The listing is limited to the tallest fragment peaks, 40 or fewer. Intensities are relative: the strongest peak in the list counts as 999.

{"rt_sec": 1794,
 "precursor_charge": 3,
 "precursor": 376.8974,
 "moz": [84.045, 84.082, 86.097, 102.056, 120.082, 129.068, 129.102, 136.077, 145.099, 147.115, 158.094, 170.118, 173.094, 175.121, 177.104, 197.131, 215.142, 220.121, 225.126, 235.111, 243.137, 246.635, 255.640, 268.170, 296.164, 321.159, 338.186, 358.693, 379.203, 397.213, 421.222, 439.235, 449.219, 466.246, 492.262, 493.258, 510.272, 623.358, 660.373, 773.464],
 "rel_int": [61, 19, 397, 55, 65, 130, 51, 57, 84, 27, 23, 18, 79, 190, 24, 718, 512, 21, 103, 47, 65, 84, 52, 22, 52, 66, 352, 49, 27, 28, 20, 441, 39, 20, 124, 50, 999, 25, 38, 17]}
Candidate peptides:
1) IELLEEVKR 0.80
2) LEILEQQKK 0.10
Another sequence also explains some of the peaks.
Observed mass: 1127.670 Da
Fragment matches (top candidate):
84.045: immonium E-H2O
84.082: immonium K-NH3
86.097: immonium L/I
102.056: immonium E
158.094: y(1)-NH3
175.121: y(1)
215.142: a(2)
225.126: b(2)-H2O
243.137: b(2)
660.373: y(5)
773.464: y(6)

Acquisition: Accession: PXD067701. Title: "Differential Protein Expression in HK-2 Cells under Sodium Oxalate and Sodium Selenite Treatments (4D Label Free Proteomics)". The biological source of the sample is Homo sapiens. Recorded for this sample: strain: HK-2; material: cells. Protease for the digest: trypsin. MS2 spectra: HCD, acquired on Q Exactive.